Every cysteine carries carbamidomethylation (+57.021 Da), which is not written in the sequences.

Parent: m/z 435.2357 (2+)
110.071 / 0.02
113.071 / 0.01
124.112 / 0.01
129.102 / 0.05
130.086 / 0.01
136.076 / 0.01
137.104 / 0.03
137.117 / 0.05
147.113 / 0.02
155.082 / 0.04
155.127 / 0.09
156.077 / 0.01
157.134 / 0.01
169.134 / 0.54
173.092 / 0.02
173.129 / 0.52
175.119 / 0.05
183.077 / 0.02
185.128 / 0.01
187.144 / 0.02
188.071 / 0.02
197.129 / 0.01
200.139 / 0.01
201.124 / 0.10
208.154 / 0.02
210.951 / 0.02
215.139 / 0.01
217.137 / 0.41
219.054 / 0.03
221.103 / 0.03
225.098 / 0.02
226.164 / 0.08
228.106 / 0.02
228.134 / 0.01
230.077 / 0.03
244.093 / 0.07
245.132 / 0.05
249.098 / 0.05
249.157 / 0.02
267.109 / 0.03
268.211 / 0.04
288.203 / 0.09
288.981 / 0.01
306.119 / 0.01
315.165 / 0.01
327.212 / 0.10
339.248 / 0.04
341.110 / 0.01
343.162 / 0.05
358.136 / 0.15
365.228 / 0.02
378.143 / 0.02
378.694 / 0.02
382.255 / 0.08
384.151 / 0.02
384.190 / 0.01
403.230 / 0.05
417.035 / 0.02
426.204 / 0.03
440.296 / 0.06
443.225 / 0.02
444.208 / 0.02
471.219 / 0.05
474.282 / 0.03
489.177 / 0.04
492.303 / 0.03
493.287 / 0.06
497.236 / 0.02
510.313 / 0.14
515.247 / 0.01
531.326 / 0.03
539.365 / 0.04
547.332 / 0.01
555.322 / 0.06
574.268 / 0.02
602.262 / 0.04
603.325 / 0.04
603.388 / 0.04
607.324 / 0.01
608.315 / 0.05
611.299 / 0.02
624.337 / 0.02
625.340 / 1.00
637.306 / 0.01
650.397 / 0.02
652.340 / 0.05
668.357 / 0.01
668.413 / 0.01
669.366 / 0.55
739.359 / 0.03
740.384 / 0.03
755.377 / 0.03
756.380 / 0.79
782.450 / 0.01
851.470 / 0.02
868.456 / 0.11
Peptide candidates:
1. LMDQNLK[Label:13C(6)15N(2)] (confident, 99%)
Mods: a heavy SILAC label on K7; Elemental formula: C30[13C]6H64N8[15N]2O12S; Calculated mass: 868.4568 Da; Matched intensity: 47%; Backbone bonds with an ion: 6 of 6; Observed mass: 868.457 Da; Stretches of unproven order: none
Explained peaks: 137.117 (y1-H2O+) | 155.127 (y1+) | 200.139 (internal NL-CO) | 217.137 (a2+) | 228.134 (internal NL) | 244.093 (internal DQ) | 245.132 (b2+) | 268.211 (y2+) | 358.136 (internal DQN) | 365.228 (y3-NH3+) | 378.694 (y6++) | 382.255 (y3+) | 471.219 (internal DQNL) | 489.177 (internal MDQN) | 492.303 (y4-H2O+) | 493.287 (y4-NH3+) | 510.313 (y4+) | 574.268 (a5+) | 602.262 (b5+) | 607.324 (y5-H2O+) | 608.315 (y5-NH3+) | 625.340 (y5+) | 739.359 (y6-NH3+) | 756.380 (y6+)

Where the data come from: Organism of origin: Homo sapiens. Experimental condition: strain: Jurkat T cells with heavy-labelled Raji B cells; material: PD-1-OST affinity-purified complexes from cell lysate; extract: Strep-Tactin affinity purification. The digesting enzyme was trypsin. Instrument: Orbitrap Fusion Lumos. Processing: isotope clusters collapsed and converted to charge 1; other peaks left as measured.